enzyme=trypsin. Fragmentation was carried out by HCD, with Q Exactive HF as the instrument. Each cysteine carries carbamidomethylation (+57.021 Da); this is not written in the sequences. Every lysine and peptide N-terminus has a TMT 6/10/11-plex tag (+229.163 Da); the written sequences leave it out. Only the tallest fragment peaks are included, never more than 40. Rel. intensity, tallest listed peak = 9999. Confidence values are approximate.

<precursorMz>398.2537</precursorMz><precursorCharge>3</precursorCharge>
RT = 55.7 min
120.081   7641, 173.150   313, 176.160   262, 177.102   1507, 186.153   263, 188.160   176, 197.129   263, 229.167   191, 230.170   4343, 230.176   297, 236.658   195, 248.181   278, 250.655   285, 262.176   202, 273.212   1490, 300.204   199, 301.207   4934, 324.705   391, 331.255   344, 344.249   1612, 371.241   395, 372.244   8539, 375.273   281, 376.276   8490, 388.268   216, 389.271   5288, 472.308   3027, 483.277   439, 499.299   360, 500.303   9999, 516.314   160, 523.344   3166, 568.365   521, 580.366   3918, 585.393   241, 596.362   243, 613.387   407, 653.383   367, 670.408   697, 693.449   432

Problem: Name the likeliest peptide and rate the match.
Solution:
1. AAQLGFK - 99%

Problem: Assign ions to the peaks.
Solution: 376.276 is y1, 523.344 is y2, 262.176 is y2++, 580.366 is y3, 693.449 is y4, 301.207 is b1, 372.244 is b2, 500.303 is b3, 613.387 is b4, 670.408 is b5, 483.277 is b3-NH3, 596.362 is b4-NH3, 653.383 is b5-NH3, 273.212 is a1, 344.249 is a2, 472.308 is a3, 585.393 is a4, 120.081 is immonium F, 230.170 is whole tag

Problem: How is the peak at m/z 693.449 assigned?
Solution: Peak m/z 693.449 -> y4: the last 4 residues (LGFK), charge 1+.